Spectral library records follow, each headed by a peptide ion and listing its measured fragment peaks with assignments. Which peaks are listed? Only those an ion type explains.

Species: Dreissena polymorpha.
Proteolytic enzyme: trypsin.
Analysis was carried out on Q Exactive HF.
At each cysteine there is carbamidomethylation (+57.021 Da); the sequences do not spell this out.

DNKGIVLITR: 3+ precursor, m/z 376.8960
{84.081, 318} "imm K-17"
{86.097, 999} "imm L/I"
{88.040, 16} "a1"
{112.087, 27} "imm R-17"
{143.119, 32} "GI-28 internal"
{158.092, 55} "y1-17"
{171.113, 18} "GI internal"
{175.119, 456} "y1"
{199.181, 135} "LI-28 internal"
{227.176, 53} "LI internal"
{230.078, 27} "b2"
{259.140, 174} "y2-17"
{276.166, 380} "y2"
{340.165, 25} "b3-18"
{341.149, 20} "b3-17"
{358.172, 65} "b3"
{372.226, 30} "y3-17"
{389.251, 696} "y3"
{397.184, 82} "b4-18"
{398.170, 58} "b4-17"
{398.277, 27} "KGIV internal"
{415.194, 199} "b4"
{500.283, 89} "a5"
{502.335, 534} "y4"
{511.252, 59} "b5-17"
{528.277, 242} "b5"
{601.403, 33} "y5"
{627.345, 104} "b6"
Certainty: 99%

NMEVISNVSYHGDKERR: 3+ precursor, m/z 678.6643
{175.119, 902} "y1"
{201.122, 264} "IS internal"
{202.081, 98} "SN internal"
{218.096, 795} "a2"
{229.063, 307} "b2-17"
{246.090, 817} "b2"
{258.144, 113} "KE internal"
{331.219, 331} "y2"
{375.132, 774} "b3"
{574.280, 168} "y9^2+"
{588.356, 443} "y4"
{623.814, 111} "y10^2+"
{680.834, 267} "y11^2+"
{715.839, 161} "y12-17^2+"
{724.354, 999} "y12^2+"
{771.891, 155} "y13-18^2+"
{772.383, 329} "y13-17^2+"
{780.895, 850} "y13^2+"
{821.918, 161} "y14-17^2+"
{830.428, 764} "y14^2+"
{885.950, 288} "y15-18^2+"
{886.450, 510} "y15-18^2+ iso1"
{894.949, 876} "y15^2+"
Certainty: 99%

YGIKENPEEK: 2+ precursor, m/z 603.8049
{84.045, 106} "imm E-18"
{84.081, 565} "imm K-17"
{86.097, 601} "imm L/I"
{102.055, 113} "imm E"
{129.102, 999} "y1-18"
{130.087, 243} "y1-17"
{136.076, 469} "imm Y"
{147.113, 285} "y1"
{221.092, 180} "b2"
{227.102, 43} "PE internal"
{258.145, 281} "y2-18"
{276.155, 161} "y2"
{356.145, 52} "PEE internal"
{437.216, 44} "y7^2+"
{484.233, 45} "y4-18"
{502.251, 211} "y4"
{522.272, 118} "y9^2+"
{573.301, 44} "b5-18"
{616.290, 52} "y5"
{705.360, 177} "b6"
{727.324, 44} "y6-18"
{745.336, 197} "y6"
{873.428, 239} "y7"
{931.448, 39} "b8"
Certainty: 99%

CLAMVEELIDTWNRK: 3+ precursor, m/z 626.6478
{133.043, 164} "a1"
{147.112, 33} "y1"
{159.091, 35} "imm W"
{175.090, 145} "AM-28 internal"
{201.123, 90} "VE-28 internal"
{203.085, 173} "AM internal"
{203.121, 126} "MV-28 internal"
{215.139, 73} "EL-28 internal"
{229.118, 108} "VE internal"
{231.117, 32} "MV internal"
{241.082, 31} "EE-18 internal"
{243.133, 40} "EL internal"
{246.127, 999} "a2"
{259.092, 82} "EE internal"
{274.122, 225} "b2"
{302.151, 29} "AMV internal"
{345.158, 293} "b3"
{354.166, 29} "EEL-18 internal"
{358.158, 129} "VEE internal"
{360.157, 27} "MVE internal"
{372.176, 33} "EEL internal"
{417.256, 74} "y3"
{489.202, 30} "MVEE internal"
{575.266, 30} "b5"
{603.331, 93} "y4"
{704.388, 363} "y5"
{802.377, 30} "y6-17"
{819.408, 433} "y6"
{932.498, 319} "y7"
{1045.577, 193} "y8"
{1174.619, 101} "y9"
{1303.662, 124} "y10"
{1402.713, 30} "y11"
Certainty: 99%

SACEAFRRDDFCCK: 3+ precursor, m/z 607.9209
{129.102, 450} "y1-18"
{130.087, 246} "y1-17"
{131.081, 999} "a2"
{133.043, 722} "imm C(cam)"
{147.113, 220} "y1"
{159.076, 312} "b2"
{262.086, 67} "CE-28 internal"
{289.131, 72} "y2-18"
{290.082, 64} "CE internal"
{290.116, 61} "y2-17"
{307.143, 379} "y2"
{319.107, 72} "b3"
{361.116, 70} "ACE internal"
{467.174, 57} "y3"
{547.246, 296} "b9^2+"
{604.761, 985} "b10^2+"
{614.245, 182} "y4"
{678.298, 80} "b11^2+"
{679.292, 166} "y10-17^2+"
{687.798, 161} "y10^2+"
{752.320, 60} "y11^2+"
{758.316, 238} "b12^2+"
{823.835, 223} "y12-17^2+"
{832.343, 284} "y12^2+"
{867.870, 68} "y13^2+"
{911.379, 60} "parent^2+"
Certainty: 99%

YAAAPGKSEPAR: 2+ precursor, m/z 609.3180
{84.082, 107} "imm K-17"
{136.076, 497} "imm Y"
{175.120, 81} "y1"
{207.113, 147} "a2"
{235.108, 687} "b2"
{283.177, 82} "PGK internal"
{306.144, 776} "b3"
{343.207, 136} "y3"
{377.186, 104} "b4"
{421.228, 597} "y8^2+"
{559.281, 130} "y5"
{744.408, 123} "y7"
{841.453, 999} "y8"
{983.521, 134} "y10"
Certainty: 99%